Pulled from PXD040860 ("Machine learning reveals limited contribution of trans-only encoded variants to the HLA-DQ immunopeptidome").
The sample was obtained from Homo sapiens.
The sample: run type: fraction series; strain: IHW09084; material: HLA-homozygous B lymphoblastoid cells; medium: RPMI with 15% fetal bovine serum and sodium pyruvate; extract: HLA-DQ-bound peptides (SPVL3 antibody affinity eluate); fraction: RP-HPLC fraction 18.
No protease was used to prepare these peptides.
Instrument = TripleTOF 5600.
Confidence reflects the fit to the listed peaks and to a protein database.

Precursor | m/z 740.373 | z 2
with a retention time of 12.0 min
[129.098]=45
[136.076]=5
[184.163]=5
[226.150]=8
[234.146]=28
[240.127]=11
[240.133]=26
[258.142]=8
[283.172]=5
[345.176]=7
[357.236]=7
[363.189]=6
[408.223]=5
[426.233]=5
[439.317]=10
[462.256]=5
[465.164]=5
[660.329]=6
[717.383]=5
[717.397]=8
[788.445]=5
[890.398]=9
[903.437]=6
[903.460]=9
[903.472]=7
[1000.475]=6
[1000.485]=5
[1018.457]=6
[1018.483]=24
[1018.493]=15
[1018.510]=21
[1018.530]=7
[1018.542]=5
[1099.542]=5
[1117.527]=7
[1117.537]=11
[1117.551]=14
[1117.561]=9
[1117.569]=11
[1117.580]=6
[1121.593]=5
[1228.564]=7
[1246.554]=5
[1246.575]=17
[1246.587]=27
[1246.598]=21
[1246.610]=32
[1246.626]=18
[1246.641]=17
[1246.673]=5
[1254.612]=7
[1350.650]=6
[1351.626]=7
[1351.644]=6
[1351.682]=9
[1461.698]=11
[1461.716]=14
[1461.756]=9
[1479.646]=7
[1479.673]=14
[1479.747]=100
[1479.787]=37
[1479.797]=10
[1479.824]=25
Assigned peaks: 234.146 -> y2, 363.189 -> y3, 462.256 -> y4, 1351.644 -> y13, 717.397 -> b7, 903.460 -> b9, 1018.483 -> b10, 1117.551 -> b11, 1246.598 -> b12, 345.176 -> y3-H2O, 1000.475 -> b10-H2O, 1099.542 -> b11-H2O, 1479.747 -> parent, 136.076 -> immonium Y
Top hit: KPGLSAYADDVEKS
Chance of being right: 99%
Also possible: none
Formula: C64H102N16O24
Calculated monoisotopic mass: 1478.7253 Da
Cleavages seen: 6 of 13
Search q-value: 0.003
Taxon: Homo sapiens
Order not shown by the fragments: P2-Y7, A8-D9, K13-S14